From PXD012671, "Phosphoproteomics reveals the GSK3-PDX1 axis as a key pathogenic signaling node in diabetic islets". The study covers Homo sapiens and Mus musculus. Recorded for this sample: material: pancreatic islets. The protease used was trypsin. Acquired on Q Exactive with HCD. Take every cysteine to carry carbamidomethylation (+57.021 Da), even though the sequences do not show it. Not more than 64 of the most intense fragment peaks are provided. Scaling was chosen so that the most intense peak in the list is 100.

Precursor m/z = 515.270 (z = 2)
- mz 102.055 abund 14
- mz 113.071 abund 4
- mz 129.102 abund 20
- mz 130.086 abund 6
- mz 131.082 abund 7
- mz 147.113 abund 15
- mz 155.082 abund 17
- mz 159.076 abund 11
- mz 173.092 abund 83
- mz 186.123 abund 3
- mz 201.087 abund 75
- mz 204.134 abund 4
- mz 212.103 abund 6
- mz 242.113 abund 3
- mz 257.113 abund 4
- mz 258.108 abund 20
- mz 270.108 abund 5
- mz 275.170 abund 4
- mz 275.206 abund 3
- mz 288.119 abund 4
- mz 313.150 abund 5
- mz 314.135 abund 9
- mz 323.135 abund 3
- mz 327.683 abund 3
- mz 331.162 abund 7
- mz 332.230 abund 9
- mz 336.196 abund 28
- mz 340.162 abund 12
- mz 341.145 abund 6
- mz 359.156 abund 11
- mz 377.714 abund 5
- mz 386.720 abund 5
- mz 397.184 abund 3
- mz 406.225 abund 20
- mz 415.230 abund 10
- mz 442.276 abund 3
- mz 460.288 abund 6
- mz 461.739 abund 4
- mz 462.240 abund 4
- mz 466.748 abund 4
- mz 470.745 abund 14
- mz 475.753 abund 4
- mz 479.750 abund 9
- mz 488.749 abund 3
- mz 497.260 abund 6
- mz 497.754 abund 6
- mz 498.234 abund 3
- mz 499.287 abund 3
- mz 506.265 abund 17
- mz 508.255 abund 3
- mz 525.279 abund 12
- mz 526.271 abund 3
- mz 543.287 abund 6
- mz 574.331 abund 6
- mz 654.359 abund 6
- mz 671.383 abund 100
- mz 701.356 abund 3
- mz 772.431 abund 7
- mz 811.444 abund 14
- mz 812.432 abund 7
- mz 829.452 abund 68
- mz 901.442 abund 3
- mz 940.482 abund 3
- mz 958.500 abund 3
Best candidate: AEGTPNQGKK (confident)
PTMs: none | Calculated monoisotopic mass: 1028.5251 Da | Bonds covered: 9 of 9 | Protein: Ribosome-binding protein 1 (RRBP1, Q9P2E9) | Taxon: Homo sapiens | Observed mass: 1028.525 Da
What each peak is: 102.06 immonium E, 129.10 y1-H2O, 130.09 y1-NH3, 131.08 int GT-CO, 147.11 y1, 159.08 int GT, 173.09 a2, 186.12 int GK, 201.09 b2, 212.10 int PN, 258.11 b3, 270.11 int EGT-H2O, 275.21 y2, 288.12 int EGT, 313.15 int TPN, 327.68 y6-NH3++, 331.16 a4, 332.23 y3, 336.20 y6++, 340.16 int PNQ, 341.15 b4-H2O, 359.16 b4, 377.71 y7-H2O++, 386.72 y7++, 397.18 int PNQG, 406.23 y8-H2O++, 415.23 y8++, 442.28 y4-H2O, 460.29 y4, 470.75 y9-H2O++, 479.75 y9++, 506.27 precursor-H2O++, 525.28 int PNQGK, 574.33 y5, 654.36 y6-NH3, 671.38 y6, 772.43 y7, 811.44 y8-H2O, 812.43 y8-NH3, 829.45 y8, 940.48 y9-H2O, 958.50 y9